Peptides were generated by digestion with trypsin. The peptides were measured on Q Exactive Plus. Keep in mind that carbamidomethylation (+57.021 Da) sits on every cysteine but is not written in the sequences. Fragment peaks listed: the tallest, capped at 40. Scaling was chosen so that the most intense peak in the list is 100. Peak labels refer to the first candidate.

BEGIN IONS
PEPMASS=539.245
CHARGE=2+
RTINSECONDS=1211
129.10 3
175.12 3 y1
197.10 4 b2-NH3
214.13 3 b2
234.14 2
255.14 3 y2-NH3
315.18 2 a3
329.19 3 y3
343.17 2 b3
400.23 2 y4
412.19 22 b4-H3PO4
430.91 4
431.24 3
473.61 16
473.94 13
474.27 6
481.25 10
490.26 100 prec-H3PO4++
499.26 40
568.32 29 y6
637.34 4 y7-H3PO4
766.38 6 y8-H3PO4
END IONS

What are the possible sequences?
GRES(ph)PAAGPR, probability 99%

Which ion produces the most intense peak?
m/z 490.26 is labelled prec-H3PO4++, which refers to the whole peptide after loss of phosphoric acid.